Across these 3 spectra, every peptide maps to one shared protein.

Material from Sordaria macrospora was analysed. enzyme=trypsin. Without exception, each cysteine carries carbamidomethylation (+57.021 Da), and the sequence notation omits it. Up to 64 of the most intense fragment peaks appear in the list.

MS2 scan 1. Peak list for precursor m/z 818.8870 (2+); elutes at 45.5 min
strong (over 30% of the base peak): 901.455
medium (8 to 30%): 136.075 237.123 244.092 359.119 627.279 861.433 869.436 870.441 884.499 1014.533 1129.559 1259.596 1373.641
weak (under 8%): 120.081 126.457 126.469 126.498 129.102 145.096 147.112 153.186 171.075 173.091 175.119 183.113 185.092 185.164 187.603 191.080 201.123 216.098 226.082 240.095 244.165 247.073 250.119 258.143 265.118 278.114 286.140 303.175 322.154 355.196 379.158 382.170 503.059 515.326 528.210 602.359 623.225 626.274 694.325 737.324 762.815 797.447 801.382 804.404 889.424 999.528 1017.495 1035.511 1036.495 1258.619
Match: TYNEDIPCEQLVR [99%]
Peak identities: y7 901.455, a2 237.123, y9 1129.559, immonium Y 136.075, internal-NED 359.119, y8 1014.533, internal-NE 244.092, b2 265.118, y1 175.119, b5 623.225, internal-NE-CO 216.098, internal-YN 278.114, y10 1258.619, internal-NE-H2O 226.082, y6 804.404, y4 515.326, b3 379.158, internal-YN-CO 250.119

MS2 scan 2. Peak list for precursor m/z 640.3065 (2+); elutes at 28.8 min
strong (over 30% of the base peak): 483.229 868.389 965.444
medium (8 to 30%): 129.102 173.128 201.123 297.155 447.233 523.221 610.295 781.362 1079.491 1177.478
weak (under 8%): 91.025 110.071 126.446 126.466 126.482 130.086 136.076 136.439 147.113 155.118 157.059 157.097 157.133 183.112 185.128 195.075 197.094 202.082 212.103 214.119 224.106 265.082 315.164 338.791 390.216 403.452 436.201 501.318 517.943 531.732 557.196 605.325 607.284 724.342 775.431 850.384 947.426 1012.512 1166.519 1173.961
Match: LSNPSGNYGGWK [99%]
Peak identities: y9 965.444, y9++ 483.229, y8 868.389, y7 781.362, y4 447.233, y5 610.295, a2 173.128, b2 201.123, y10 1079.491, y1-H2O 129.102, b3-H2O 297.155, immonium Y 136.076, y11 1166.519, y3 390.216, y1 147.113, y6 724.342, b10 947.426, y8-H2O 850.384, internal-NP 212.103, y10-NH3++ 531.732, internal-SN 202.082, y1-NH3 130.086, b2-H2O 183.112, b3 315.164

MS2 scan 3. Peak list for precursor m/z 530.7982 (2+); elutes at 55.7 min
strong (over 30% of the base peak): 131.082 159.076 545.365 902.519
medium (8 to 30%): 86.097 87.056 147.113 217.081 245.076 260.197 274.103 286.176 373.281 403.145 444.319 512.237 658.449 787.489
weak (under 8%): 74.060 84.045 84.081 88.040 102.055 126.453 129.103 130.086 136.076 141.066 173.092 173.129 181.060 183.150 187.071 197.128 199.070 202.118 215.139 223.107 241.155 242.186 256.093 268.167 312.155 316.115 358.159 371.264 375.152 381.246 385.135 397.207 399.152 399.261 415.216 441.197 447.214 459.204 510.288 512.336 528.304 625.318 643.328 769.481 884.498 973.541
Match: SADEITALLK [99%]
Peak identities: a2 131.082, b2 159.076, y8 902.519, y5 545.365, y6 658.449, b3 274.103, internal-DE 245.076, y7 787.489, y2 260.197, immonium L/I 86.097, y1 147.113, internal-ITA 286.176, y4 444.319, internal-DE-CO 217.081, y3 373.281, b4 403.145, internal-ITAL 399.261, internal-AD 187.071, y1-H2O 129.103, internal-DEI 358.159, y1-NH3 130.086, y7-H2O 769.481, b2-H2O 141.066, immonium K-NH3 84.081, internal-ITA-H2O 268.167, internal-EITA 415.216, internal-TA 173.092, b3-H2O 256.093, b4-H2O 385.135, a4 375.152, internal-ADE 316.115, immonium E 102.055, internal-IT 215.139, immonium T 74.060, immonium D 88.040, y2-H2O 242.186, internal-IT-H2O 197.128, immonium E-H2O 84.045

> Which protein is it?
Proteasome subunit alpha type (SMACR_06967, A0A8S8ZLQ7).

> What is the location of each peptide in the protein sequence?
TYNEDIPCEQLVR (100-112), LSNPSGNYGGWK (149-160), SADEITALLK (229-238).

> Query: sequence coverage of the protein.
Covered residues: 35/251 (14%).